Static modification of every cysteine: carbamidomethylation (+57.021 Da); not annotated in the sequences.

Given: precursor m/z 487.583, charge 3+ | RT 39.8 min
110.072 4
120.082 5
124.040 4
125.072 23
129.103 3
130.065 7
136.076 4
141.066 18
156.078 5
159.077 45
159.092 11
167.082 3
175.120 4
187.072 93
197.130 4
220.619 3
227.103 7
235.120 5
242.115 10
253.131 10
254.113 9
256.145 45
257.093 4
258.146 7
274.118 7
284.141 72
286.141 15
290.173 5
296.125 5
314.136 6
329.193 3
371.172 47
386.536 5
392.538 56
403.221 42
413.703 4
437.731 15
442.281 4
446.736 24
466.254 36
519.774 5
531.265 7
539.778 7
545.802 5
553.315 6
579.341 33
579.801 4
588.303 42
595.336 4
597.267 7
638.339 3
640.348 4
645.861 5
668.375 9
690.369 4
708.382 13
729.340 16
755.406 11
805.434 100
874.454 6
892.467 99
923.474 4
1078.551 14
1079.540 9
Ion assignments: 156.078 -> y1 +H, 253.131 -> y2 +P, 466.254 -> y4 +GR, 579.341 -> y5 +L, 290.173 -> y5++, 708.382 -> y6 +E, 805.434 -> y7 +P, 403.221 -> y7++, 892.467 -> y8 +S, 446.736 -> y8++, 1078.551 -> y9 +W, 539.778 -> y9++, 588.303 -> y10++ +P, 392.538 -> y10+++, 187.072 -> b2 +GE, 286.141 -> b3 +V, 235.120 -> y2-H2O, 690.369 -> y6-H2O, 874.454 -> y8-H2O, 437.731 -> y8-H2O++, 531.265 -> y9-NH3++, 159.077 -> a2, 258.146 -> a3, 197.130 -> int. VP, 227.103 -> int. PE, 256.145 -> int. PW-CO, 274.118 -> int. WS, 284.141 -> int. PW, 296.125 -> int. SPE-H2O, 314.136 -> int. SPE, 371.172 -> int. PWS, 553.315 -> int. PELGR, 597.267 -> int. PWSPE, 110.072 -> immonium H, 159.092 -> immonium W
Proposed sequence: GEVPWSPELGRPH
How sure: very strong, 99%
Elemental formula: C66H97N19O19; Calculated mass: 1459.7208 Da; Share of listed intensity explained: 82%; Cleavages seen: 10 of 12; Taxon: Homo sapiens

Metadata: Material from Homo sapiens was analysed. The spectra were recorded with HCD fragmentation.